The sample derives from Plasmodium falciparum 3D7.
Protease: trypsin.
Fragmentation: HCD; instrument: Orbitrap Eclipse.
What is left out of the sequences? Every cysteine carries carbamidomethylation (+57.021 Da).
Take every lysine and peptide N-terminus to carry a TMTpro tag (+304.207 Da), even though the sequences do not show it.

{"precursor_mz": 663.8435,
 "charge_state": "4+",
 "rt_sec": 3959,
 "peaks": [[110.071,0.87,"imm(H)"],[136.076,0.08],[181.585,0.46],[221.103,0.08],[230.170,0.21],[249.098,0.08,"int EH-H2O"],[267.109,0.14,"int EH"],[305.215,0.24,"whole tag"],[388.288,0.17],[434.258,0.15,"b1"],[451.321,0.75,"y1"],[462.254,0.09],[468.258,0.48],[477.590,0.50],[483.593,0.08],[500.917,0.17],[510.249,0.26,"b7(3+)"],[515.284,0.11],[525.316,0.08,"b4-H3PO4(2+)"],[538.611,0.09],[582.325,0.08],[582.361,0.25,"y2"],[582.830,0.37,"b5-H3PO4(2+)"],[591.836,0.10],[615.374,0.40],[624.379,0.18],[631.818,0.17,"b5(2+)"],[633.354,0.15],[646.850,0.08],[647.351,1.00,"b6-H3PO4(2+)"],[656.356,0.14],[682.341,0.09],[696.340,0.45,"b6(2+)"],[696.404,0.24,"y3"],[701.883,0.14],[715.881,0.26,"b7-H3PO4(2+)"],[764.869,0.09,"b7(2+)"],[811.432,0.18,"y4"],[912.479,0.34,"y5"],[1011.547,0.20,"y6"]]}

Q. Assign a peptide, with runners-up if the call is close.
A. ENS[+79.9663]KDEHIVTDNMK
Assignment confidence: very strong

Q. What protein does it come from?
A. tRNA (guanine-N(7)-)-methyltransferase (PF3D7_1127300, Q8II90), residues 60 to 73.

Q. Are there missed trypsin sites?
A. 1; cleavage was missed after K4.